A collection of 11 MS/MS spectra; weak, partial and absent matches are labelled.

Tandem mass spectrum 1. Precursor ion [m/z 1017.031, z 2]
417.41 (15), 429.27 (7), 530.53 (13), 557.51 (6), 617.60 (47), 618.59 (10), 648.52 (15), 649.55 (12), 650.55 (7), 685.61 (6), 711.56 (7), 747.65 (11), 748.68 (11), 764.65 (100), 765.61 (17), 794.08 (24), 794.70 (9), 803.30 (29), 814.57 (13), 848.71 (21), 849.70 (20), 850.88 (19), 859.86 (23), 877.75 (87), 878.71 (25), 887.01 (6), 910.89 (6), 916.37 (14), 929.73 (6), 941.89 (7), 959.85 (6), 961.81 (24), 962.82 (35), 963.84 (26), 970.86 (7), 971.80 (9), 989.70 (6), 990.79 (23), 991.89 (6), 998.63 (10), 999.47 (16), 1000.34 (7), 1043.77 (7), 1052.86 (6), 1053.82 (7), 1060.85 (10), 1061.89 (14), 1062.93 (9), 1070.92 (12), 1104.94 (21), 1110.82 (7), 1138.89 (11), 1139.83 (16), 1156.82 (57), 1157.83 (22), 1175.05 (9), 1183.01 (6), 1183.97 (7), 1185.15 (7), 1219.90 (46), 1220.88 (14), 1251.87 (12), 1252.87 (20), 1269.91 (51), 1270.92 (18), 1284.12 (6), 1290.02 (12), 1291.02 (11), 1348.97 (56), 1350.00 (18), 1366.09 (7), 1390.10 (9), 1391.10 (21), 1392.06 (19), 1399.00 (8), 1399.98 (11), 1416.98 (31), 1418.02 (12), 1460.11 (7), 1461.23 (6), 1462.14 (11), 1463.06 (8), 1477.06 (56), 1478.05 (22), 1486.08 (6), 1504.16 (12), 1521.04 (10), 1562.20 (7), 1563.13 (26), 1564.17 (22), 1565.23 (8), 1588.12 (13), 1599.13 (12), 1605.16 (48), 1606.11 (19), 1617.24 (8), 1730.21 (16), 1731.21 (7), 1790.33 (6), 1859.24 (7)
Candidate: DSLIQQEDNIIFSLIER
Estimated confidence: high, 99%
Ions assigned: 417.41 (y3), 530.53 (y4), 557.51 (b5), 617.60 (y5), 618.59 (y5 isotope), 685.61 (b6), 747.65 (y6-NH3), 764.65 (y6), 765.61 (y6 isotope), 803.30 (y13^2), 814.57 (b7), 859.86 (y14^2), 877.75 (y7), 878.71 (y7 isotope), 916.37 (y15^2), 929.73 (b8), 959.85 (y16^2), 990.79 (y8), 991.89 (y8 isotope), 1043.77 (b9), 1104.94 (y9), 1139.83 (b10-NH3), 1156.82 (b10), 1157.83 (b10 isotope), 1219.90 (y10), 1220.88 (y10 isotope), 1251.87 (b11-H2O), 1252.87 (b11-NH3), 1269.91 (b11), 1270.92 (b11 isotope), 1348.97 (y11), 1350.00 (y11 isotope), 1399.00 (b12-H2O), 1399.98 (b12-NH3), 1416.98 (b12), 1418.02 (b12 isotope), 1460.11 (y12-NH3), 1461.23 (y12-NH3 isotope), 1477.06 (y12), 1478.05 (y12 isotope), 1486.08 (b13-H2O), 1599.13 (b14-H2O), 1605.16 (y13), 1606.11 (y13 isotope), 1617.24 (b14), 1730.21 (b15), 1731.21 (b15 isotope), 1859.24 (b16)

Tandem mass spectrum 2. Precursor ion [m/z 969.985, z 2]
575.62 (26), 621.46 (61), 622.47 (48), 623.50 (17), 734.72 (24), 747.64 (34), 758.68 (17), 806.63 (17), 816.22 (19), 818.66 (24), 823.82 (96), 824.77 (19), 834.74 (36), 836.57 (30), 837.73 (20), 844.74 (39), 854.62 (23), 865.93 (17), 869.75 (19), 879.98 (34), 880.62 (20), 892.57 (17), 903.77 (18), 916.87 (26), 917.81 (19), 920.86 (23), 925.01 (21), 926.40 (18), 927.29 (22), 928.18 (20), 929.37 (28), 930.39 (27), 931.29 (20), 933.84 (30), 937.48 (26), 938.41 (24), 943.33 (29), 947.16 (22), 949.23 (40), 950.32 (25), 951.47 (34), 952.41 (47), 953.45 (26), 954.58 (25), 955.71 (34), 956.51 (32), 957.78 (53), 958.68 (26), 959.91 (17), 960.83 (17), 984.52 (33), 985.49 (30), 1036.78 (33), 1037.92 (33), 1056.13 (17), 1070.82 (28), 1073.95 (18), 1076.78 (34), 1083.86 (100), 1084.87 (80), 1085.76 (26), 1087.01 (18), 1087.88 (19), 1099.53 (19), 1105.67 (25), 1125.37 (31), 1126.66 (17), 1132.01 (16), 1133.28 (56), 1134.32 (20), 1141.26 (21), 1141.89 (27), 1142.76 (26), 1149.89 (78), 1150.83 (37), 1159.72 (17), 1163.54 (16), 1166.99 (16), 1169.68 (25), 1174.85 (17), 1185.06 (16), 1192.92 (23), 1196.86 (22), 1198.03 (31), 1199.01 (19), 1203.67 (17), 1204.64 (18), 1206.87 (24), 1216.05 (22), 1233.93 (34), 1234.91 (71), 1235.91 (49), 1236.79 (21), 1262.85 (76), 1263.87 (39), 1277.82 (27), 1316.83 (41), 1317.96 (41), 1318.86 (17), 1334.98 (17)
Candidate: GAFESLGAGLAMSPGDIAFK
Estimated confidence: fairly high, 90%
Ions assigned: 575.62 (y11^2 or y5-H2O), 747.64 (y7), 834.74 (y8), 903.77 (b10), 1036.78 (y10), 1105.67 (b12), 1149.89 (y11), 1150.83 (y11 isotope), 1174.85 (b13-H2O), 1192.92 (b13), 1206.87 (y12), 1277.82 (y13), 1334.98 (y14)

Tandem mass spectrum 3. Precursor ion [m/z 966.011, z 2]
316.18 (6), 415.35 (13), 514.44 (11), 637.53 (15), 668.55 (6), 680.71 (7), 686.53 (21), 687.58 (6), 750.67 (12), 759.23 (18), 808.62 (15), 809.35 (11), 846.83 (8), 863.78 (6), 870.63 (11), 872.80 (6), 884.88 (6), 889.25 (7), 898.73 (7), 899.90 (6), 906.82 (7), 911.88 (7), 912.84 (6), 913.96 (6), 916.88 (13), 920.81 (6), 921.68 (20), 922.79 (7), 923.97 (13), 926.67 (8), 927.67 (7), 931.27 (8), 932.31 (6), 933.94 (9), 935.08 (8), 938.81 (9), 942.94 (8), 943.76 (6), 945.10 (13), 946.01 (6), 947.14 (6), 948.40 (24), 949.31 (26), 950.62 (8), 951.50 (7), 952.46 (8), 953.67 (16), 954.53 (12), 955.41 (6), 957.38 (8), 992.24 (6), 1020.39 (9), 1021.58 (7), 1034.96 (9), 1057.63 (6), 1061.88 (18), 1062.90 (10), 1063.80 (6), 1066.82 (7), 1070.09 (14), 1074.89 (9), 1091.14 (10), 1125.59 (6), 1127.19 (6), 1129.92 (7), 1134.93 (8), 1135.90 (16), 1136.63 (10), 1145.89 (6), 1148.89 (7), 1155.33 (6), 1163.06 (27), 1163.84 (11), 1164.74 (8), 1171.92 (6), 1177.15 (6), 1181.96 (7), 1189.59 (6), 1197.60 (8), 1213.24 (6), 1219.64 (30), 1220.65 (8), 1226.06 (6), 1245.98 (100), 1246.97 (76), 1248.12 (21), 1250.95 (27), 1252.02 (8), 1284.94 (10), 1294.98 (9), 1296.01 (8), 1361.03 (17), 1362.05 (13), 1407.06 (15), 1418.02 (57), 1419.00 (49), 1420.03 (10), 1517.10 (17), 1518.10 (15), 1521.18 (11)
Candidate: TDVVVGDPSPTLLSFLDR
Estimated confidence: high, 99%
Ions assigned: 415.35 (b4), 514.44 (b5), 637.53 (y5), 668.55 (b7-H2O), 686.53 (b7), 687.58 (b7 isotope), 750.67 (y6), 759.23 (y14^2), 808.62 (y15^2), 863.78 (y7), 870.63 (b9), 957.38 (precursor-H2O^2), 1061.88 (y9), 1062.90 (y9 isotope), 1148.89 (y10), 1181.96 (b12), 1245.98 (y11), 1246.97 (y11 isotope), 1294.98 (b13), 1296.01 (b13 isotope), 1361.03 (y12), 1362.05 (y12 isotope), 1418.02 (y13), 1419.00 (y13 isotope), 1517.10 (y14), 1518.10 (y14 isotope)

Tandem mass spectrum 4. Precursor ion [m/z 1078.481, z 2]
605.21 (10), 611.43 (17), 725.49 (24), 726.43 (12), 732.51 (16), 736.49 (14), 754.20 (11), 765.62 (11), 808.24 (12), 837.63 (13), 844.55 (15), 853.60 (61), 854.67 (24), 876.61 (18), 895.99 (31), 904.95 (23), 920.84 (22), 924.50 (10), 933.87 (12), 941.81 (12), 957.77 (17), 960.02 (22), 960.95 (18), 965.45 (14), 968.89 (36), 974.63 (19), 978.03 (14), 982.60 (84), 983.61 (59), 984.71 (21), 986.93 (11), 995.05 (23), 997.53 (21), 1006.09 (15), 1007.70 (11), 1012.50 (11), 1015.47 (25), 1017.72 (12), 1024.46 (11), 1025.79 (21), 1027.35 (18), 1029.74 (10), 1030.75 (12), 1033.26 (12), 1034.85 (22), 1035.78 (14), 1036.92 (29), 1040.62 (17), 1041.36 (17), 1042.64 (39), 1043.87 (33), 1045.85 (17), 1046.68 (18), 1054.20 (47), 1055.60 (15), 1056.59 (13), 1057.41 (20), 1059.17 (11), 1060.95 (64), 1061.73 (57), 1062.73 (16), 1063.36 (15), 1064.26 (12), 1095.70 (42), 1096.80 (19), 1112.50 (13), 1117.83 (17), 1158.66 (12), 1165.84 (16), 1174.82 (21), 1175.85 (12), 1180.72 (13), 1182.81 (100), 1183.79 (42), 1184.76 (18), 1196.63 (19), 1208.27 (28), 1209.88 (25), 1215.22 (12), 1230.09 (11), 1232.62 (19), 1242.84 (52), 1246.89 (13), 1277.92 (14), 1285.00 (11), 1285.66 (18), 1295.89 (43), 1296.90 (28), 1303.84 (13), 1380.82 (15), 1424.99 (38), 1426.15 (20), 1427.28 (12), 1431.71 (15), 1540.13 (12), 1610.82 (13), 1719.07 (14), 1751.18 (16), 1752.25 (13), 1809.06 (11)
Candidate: YGQGPNDELSLEQNGDYTR
Estimated confidence: high, 99%
Ions assigned: 611.43 (y5), 725.49 (y6), 726.43 (y6 isotope), 732.51 (b7), 844.55 (b8-NH3), 853.60 (y7), 854.67 (y7 isotope), 968.89 (y17^2), 974.63 (b9), 982.60 (y8), 983.61 (y8 isotope), 1095.70 (y9), 1096.80 (y9 isotope), 1174.82 (b11), 1175.85 (b11 isotope), 1182.81 (y10), 1183.79 (y10 isotope), 1295.89 (y11), 1296.90 (y11 isotope), 1303.84 (b12), 1424.99 (y12), 1426.15 (y12 isotope)

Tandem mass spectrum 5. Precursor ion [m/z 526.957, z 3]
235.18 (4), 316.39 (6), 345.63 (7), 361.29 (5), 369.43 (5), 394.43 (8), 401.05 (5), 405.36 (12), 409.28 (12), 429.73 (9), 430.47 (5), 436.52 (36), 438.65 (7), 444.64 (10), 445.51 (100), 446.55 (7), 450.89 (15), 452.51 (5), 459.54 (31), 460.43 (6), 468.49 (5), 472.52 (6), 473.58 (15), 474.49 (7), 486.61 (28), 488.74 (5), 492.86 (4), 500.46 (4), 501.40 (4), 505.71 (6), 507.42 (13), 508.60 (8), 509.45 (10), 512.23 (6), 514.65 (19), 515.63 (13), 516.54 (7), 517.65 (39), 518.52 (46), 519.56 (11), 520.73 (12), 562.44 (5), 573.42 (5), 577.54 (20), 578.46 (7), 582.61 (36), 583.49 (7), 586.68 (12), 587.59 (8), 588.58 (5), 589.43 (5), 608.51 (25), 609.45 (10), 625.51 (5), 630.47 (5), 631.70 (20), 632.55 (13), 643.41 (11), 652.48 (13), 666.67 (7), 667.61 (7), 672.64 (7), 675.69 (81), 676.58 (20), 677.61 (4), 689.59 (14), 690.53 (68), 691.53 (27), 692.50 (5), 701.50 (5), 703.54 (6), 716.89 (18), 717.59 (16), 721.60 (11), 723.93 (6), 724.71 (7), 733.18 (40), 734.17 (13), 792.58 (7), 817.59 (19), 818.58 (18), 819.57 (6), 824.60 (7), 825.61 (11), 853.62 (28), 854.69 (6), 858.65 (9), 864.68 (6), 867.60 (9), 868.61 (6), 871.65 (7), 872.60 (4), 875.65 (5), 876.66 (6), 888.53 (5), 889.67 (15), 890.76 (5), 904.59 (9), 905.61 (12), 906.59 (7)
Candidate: KYGEVLPALTNM[Oxidation]VK
Estimated confidence: high, 98%
Ions assigned: 445.51 (y8^2), 486.61 (b9^2), 507.42 (y4), 577.54 (b5), 578.46 (b5 isotope), 608.51 (y5), 609.45 (y5 isotope), 690.53 (b6), 691.53 (b6 isotope), 721.60 (y6), 792.58 (y7), 858.65 (b8), 889.67 (y8), 890.76 (y8 isotope)

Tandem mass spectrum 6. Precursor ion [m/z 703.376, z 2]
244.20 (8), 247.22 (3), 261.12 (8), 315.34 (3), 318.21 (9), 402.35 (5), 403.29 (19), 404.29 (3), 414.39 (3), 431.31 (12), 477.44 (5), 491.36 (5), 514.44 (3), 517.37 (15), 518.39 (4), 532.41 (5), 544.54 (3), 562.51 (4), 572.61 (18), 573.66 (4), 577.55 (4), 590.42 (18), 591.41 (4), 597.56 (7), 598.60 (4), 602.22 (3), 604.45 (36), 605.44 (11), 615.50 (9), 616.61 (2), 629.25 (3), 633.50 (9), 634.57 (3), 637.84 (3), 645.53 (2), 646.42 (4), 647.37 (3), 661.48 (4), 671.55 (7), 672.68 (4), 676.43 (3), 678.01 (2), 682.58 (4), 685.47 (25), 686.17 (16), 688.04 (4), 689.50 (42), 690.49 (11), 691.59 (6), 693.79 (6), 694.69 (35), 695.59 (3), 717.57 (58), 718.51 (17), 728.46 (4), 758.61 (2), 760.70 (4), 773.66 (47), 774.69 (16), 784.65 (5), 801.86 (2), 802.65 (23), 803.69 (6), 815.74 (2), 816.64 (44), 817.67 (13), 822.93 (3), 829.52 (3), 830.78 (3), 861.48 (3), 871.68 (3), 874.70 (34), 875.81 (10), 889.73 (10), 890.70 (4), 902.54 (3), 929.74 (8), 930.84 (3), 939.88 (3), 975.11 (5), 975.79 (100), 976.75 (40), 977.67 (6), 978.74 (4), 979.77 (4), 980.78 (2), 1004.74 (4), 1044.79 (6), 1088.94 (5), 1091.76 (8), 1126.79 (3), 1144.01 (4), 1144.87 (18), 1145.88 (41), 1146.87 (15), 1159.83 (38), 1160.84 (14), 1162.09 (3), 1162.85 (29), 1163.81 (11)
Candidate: MEGITTPVYGIPK
Estimated confidence: high, 99%
Ions assigned: 244.20 (y2 or b2-NH3), 318.21 (b3), 431.31 (b4), 514.44 (b5-H2O), 532.41 (b5), 577.55 (y5), 615.50 (b6-H2O), 616.61 (b6-H2O isotope), 633.50 (b6), 634.57 (b6 isotope), 694.69 (precursor-H2O^2), 773.66 (y7), 774.69 (y7 isotope), 829.52 (b8), 874.70 (y8), 875.81 (y8 isotope), 975.79 (y9), 976.75 (y9 isotope), 1145.88 (y11), 1146.87 (y11 isotope), 1162.85 (b11), 1163.81 (b11 isotope)

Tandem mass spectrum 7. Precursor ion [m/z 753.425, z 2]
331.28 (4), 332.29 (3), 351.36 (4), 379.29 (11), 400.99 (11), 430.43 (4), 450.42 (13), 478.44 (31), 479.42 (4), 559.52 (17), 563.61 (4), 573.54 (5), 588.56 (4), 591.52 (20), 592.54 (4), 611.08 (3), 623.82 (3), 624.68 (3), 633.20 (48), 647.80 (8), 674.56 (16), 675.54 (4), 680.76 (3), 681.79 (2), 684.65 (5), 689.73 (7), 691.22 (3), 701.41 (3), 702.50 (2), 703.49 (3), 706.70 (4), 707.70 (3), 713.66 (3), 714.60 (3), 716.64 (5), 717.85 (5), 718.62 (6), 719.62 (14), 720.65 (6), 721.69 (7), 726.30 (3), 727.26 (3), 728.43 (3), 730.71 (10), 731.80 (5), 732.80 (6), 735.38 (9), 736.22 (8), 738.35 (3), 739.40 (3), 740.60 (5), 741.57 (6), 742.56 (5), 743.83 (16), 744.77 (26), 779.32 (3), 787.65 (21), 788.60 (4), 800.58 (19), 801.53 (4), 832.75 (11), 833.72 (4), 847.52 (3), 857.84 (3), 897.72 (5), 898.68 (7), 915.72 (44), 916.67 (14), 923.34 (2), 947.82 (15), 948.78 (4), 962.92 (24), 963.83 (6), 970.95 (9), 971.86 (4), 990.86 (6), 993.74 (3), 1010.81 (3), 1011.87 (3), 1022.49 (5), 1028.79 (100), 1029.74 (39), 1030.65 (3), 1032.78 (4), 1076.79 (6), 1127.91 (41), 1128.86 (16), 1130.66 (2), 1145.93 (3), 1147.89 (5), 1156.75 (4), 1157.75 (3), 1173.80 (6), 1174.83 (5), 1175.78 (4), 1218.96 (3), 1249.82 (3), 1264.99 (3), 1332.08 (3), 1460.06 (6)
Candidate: AGIHVIQIDEAALR
Estimated confidence: high, 99%
Ions assigned: 351.36 (a4), 379.29 (b4), 430.43 (y4), 450.42 (a5), 478.44 (b5), 479.42 (b5 isotope), 559.52 (y5), 563.61 (a6), 573.54 (b6-H2O), 591.52 (b6), 592.54 (b6 isotope), 633.20 (y11^2), 674.56 (y6), 675.54 (y6 isotope), 719.62 (b7), 720.65 (b7 isotope), 744.77 (precursor-H2O^2), 787.65 (y7), 788.60 (y7 isotope), 832.75 (b8), 833.72 (b8 isotope), 897.72 (y8-H2O), 898.68 (y8-NH3), 915.72 (y8), 916.67 (y8 isotope), 947.82 (b9), 948.78 (b9 isotope), 1010.81 (y9-H2O), 1028.79 (y9), 1029.74 (y9 isotope), 1076.79 (b10), 1127.91 (y10), 1128.86 (y10 isotope), 1147.89 (b11), 1218.96 (b12), 1264.99 (y11)

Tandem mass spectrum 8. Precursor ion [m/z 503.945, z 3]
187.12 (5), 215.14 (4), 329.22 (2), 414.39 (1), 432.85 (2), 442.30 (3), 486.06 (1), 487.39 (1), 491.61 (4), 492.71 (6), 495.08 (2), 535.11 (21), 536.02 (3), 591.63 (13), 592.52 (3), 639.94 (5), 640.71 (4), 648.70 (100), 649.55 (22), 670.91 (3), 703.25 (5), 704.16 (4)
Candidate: DVNLSPAILGAFHR
Estimated confidence: fairly high, 90%
Ions assigned: 187.12 (a2), 215.14 (b2), 329.22 (b3), 432.85 (y12^3), 491.61 (y9^2), 535.11 (y10^2), 591.63 (y11^2), 648.70 (y12^2)

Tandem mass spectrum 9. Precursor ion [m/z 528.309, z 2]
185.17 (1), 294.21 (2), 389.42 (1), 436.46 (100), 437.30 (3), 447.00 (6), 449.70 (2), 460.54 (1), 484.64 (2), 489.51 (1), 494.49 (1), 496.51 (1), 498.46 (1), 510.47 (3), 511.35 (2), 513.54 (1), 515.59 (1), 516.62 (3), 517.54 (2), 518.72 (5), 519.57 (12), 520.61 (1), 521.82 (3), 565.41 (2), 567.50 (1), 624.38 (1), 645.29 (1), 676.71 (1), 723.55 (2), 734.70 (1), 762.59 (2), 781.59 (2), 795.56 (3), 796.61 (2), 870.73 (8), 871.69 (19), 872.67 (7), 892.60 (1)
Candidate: LAPDAVVVGSK
Estimated confidence: medium, 70%
Ions assigned: 436.46 (y9^2), 519.57 (precursor-H2O^2), 871.69 (y9), 872.67 (y9 isotope)

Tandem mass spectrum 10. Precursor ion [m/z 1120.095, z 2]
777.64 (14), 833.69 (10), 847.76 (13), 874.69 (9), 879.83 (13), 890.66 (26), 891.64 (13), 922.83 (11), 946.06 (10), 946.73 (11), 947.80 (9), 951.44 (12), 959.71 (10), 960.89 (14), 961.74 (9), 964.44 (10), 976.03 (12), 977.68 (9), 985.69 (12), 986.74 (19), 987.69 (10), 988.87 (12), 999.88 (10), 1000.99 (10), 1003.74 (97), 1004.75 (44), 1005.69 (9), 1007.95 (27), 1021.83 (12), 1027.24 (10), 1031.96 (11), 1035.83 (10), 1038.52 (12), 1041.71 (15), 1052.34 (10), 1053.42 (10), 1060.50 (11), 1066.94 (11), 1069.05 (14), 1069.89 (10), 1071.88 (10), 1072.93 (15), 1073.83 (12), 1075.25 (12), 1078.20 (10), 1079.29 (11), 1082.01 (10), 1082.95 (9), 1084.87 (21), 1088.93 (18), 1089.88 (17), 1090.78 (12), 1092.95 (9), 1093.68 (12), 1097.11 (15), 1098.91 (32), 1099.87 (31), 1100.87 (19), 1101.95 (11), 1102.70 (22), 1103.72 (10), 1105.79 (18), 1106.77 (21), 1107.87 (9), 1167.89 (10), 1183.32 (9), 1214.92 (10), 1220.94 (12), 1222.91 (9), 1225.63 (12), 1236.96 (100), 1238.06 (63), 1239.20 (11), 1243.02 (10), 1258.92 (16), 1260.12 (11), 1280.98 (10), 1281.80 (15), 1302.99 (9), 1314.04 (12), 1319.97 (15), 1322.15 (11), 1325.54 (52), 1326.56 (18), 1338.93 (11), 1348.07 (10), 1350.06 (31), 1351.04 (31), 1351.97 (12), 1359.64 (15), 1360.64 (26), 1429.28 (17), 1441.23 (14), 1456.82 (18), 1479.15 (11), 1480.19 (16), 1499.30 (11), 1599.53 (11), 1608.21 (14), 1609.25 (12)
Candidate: GIFWQEEIIPFFQSAVLSK
Estimated confidence: fairly high, 90%
Ions assigned: 879.83 (y8), 890.66 (b7), 891.64 (b7 isotope), 985.69 (b8-H2O), 986.74 (b8-NH3), 987.69 (b8-NH3 isotope), 1003.74 (b8), 1004.75 (b8 isotope), 1098.91 (b9-H2O), 1236.96 (y11), 1238.06 (y11 isotope), 1350.06 (y12), 1351.04 (y12 isotope), 1479.15 (y13), 1608.21 (y14), 1609.25 (y14 isotope)

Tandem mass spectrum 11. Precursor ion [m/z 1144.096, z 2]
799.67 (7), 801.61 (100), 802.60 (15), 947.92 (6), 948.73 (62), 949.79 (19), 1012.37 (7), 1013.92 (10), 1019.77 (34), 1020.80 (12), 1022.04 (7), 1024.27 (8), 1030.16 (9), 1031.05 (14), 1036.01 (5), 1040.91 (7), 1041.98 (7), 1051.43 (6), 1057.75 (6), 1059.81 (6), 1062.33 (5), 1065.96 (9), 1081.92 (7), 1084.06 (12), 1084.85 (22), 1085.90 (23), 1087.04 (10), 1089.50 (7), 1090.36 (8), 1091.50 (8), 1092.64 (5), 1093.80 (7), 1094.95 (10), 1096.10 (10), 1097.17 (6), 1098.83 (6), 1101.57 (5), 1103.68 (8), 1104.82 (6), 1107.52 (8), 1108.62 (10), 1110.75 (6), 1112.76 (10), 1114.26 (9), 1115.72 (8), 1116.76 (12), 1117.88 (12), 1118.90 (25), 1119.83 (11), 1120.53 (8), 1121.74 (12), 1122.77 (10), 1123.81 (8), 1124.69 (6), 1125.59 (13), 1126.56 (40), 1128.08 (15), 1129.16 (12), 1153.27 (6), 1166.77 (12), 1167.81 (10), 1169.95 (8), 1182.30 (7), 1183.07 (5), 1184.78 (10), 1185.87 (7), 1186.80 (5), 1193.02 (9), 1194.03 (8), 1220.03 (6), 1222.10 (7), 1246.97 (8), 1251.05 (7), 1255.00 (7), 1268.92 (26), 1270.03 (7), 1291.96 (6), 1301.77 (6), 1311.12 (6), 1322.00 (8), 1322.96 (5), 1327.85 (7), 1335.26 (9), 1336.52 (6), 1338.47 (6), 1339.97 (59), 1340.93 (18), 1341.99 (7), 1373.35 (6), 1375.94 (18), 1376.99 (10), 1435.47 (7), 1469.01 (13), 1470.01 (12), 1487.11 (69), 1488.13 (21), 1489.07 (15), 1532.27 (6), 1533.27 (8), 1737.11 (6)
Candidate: ALEDSLAVLEQVAFPIDVSDR
Estimated confidence: fairly high, 90%
Ions assigned: 799.67 (b8), 801.61 (y7), 802.60 (y7 isotope), 948.73 (y8), 949.79 (y8 isotope), 1019.77 (y9), 1020.80 (y9 isotope), 1118.90 (y10), 1119.83 (y10 isotope), 1169.95 (b11), 1246.97 (y11), 1268.92 (b12), 1270.03 (b12 isotope), 1322.00 (b13-H2O), 1339.97 (b13), 1340.93 (b13 isotope), 1375.94 (y12), 1376.99 (y12 isotope), 1469.01 (b14-H2O), 1487.11 (b14), 1488.13 (b14 isotope)

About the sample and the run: The sample comes from Selaginella moellendorffii. Digestion protease: trypsin. Run on Orbitrap Fusion Lumos. MS2 resolution: low (0.5 m/z tolerance).